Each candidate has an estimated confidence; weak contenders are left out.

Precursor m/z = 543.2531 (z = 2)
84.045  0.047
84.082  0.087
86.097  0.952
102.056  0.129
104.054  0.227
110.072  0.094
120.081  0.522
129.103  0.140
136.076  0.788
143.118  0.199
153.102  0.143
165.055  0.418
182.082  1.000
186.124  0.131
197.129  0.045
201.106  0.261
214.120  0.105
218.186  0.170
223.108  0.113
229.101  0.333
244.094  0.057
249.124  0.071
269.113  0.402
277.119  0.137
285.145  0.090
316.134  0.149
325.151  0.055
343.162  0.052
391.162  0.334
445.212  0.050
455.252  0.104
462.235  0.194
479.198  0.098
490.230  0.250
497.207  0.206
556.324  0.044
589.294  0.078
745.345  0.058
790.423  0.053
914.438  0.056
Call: FENVVPMSY
ID confidence: high
PTMs: none; Calculated monoisotopic mass: 1084.4899 Da; Intensity explained: 67%; Bonds covered: 6 of 8; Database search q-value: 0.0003; From protein: Adenosine receptor A2b (ADORA2B, P29275); Organism: Homo sapiens
Peaks accounted for: 182.082 y1, 269.113 y2, 497.207 y4, 277.119 b2, 391.162 b3, 490.230 b4, 589.294 b5, 479.198 y4-H2O, 249.124 a2, 462.235 a4, 186.124 internal NV-CO, 197.129 internal VP, 201.106 internal PM-CO, 214.120 internal NV, 229.101 internal PM, 244.094 internal EN, 316.134 internal PMS, 325.151 internal ENV-H2O, 343.162 internal ENV, 84.045 Imm-E-H2O, 102.056 Imm-E, 104.054 Imm-M, 120.081 Imm-F, 136.076 Imm-Y

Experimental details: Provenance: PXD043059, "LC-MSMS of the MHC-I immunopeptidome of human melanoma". Organism of origin: Homo sapiens. Which protease was used? None; the peptides were measured undigested. Acquisition was done on orbitrap.